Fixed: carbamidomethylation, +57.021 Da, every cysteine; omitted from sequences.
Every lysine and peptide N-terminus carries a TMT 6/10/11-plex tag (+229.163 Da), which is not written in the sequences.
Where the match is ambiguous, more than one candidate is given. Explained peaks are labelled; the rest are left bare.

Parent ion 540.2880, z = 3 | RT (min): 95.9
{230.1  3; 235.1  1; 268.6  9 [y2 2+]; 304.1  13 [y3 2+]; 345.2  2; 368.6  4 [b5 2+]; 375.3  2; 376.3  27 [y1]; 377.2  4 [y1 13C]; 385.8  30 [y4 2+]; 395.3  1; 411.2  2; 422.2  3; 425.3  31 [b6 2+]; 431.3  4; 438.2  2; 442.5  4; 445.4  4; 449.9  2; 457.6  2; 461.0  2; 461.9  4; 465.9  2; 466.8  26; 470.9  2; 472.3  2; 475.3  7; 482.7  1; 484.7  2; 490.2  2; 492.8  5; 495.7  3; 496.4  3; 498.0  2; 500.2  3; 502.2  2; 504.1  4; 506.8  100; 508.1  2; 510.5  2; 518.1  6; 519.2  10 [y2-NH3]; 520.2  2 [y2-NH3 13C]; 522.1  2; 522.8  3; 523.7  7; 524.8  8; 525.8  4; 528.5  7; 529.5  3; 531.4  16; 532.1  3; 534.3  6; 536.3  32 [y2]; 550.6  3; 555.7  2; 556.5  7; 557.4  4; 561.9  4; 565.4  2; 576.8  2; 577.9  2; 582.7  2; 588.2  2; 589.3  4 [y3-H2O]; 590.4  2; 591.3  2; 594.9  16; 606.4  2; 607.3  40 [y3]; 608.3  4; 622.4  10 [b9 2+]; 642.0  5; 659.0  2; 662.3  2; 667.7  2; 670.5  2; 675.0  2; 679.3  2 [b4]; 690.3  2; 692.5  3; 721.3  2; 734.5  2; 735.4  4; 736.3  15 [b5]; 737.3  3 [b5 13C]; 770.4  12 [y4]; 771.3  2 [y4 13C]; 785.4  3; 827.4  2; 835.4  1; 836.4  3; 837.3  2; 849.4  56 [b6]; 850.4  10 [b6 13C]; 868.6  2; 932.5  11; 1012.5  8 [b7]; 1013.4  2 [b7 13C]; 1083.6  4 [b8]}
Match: AFCAGLYACK - 99%
Modified residues: only the fixed ones
Elemental formula: C67[13C]8H117N15[15N]2O18S2
Monoisotopic mass: 1617.8413 Da
Precursor mass error: +0.5 ppm
Explained intensity: 47%
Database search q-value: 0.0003
Protein match: KICSTOR complex protein ITFG2 (ITFG2, Q969R8)
Species: Homo sapiens

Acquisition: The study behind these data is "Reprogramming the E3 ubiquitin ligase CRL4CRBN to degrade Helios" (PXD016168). organism=Homo sapiens. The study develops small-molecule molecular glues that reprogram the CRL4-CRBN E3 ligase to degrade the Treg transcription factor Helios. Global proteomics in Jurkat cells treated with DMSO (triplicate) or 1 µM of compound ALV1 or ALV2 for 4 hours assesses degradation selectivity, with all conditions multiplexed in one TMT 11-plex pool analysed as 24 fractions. The sample: run type: fraction series; strain: Jurkat; material: cells; health: T-cell acute lymphoblastic leukemia cell line; time: 4 hours; tmt channels: vehicle (DMSO) x3, ALV1 1 µM, ALV2 1 µM; fraction: 5. The proteins underwent trypsin digestion. Fragment spectra were generated by CID and measured on Orbitrap Fusion Lumos. Fragment m/z values are accurate only to about 0.5.